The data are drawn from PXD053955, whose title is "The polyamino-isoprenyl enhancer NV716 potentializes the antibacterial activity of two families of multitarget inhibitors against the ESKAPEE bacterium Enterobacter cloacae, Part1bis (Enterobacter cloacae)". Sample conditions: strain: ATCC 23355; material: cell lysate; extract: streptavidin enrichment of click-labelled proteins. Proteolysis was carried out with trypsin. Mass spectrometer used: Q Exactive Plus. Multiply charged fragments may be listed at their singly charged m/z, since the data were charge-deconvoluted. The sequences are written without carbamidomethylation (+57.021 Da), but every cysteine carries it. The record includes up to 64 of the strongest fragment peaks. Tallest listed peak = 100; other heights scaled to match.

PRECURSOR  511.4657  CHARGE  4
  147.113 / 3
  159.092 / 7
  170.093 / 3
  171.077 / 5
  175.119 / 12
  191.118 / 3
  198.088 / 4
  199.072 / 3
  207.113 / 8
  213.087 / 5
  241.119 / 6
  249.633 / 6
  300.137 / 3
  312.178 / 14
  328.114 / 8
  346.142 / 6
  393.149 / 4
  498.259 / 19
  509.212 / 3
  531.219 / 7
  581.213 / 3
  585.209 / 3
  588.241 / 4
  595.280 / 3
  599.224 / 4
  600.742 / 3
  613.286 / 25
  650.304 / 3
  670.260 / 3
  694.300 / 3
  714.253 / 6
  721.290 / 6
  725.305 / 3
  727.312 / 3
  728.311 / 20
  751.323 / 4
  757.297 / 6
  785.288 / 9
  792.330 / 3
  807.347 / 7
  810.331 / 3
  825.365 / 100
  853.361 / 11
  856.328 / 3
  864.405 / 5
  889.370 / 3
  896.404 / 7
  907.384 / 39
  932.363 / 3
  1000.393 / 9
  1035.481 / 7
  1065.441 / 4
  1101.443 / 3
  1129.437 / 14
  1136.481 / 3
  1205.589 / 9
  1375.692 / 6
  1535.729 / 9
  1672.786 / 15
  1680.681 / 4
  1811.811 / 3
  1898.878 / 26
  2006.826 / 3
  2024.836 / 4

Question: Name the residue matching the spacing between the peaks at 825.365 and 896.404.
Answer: The gap is 71.039, which matches alanine (A), residue mass 71.037.

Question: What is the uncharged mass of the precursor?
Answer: Mass (neutral) 2041.834 Da, computed as (m/z − 1.00728) × 4.

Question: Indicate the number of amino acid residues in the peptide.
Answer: 17 residues in total.

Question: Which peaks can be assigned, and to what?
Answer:
825.365 → y6
613.286 → y4
728.311 → y5
498.259 → y3
1129.437 → b10-H2O
312.178 → y2
175.119 → y1
853.361 → b8-H2O
1000.393 → b9-H2O
328.114 → int. PDD
531.219 → b5-H2O
896.404 → y7
159.092 → immonium W
807.347 → y6-H2O
241.119 → y3-NH3++
346.142 → b3-NH3
249.633 → y3++
213.087 → int. PD
1680.681 → y14
198.088 → b2-H2O
588.241 → b6-H2O
600.742 → b11-H2O++
725.305 → b7-H2O
199.072 → b2-NH3
595.280 → y4-H2O

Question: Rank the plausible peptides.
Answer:
- QSFADGHQM[Oxidation]EAPDDWHR - 0.99

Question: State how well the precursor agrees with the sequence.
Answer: Taking 511.4657 as the calculated m/z, the error equals 0.0 ppm.

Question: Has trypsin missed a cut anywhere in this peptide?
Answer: Missed sites: 0.